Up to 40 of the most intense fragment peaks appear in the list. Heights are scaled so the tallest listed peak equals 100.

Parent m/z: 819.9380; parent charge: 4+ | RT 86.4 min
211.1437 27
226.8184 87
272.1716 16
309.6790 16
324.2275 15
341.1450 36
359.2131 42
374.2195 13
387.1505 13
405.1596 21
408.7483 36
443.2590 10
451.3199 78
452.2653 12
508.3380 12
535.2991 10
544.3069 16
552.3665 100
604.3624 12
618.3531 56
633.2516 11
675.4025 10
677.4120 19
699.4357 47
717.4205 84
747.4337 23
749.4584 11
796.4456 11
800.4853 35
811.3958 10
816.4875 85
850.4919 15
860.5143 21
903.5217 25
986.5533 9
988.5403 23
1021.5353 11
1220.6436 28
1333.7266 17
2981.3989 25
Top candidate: (tmtpro)-QGQVVSTTDLPLLPDQYEGMTFTK(tmtpro) 90%
Chemical formula: C134[13C]14H236N30[15N]4O46S
Calculated mass: 3275.7245 Da
Explained intensity: 61%
Protein match: Uncharacterized protein (Bd0772, Q6MPS2)
Protein positions: 226-249
Measured neutral mass: 3275.723 Da
Residues whose order the peaks leave open: Q1-Q3, T7-D9, P11-E18, G19-M20
Matched peaks: int(LP) at 211.1437, int(LPL) at 324.2275, int(PDQ) at 341.1450, int(STTD) at 405.1596, y1 at 451.3199, y2 at 552.3665, b3 at 618.3531, int(PDQYE) at 633.2516, y3 at 699.4357, b4 at 717.4205, y4 at 800.4853, b5 at 816.4875, b6 at 903.5217, b7-18 at 986.5533, y6 at 988.5403, b9 at 1220.6436, b10 at 1333.7266

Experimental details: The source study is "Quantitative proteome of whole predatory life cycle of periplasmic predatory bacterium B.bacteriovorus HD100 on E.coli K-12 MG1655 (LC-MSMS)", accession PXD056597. organism=Bdellovibrio bacteriovorus HD100. Experimental condition: strain: HD100 and K-12 MG1655; material: cell pellet; genotype: wild type; medium: Ca/HEPES buffer. enzyme=trypsin. For these measurements the instrument was Orbitrap Fusion Lumos.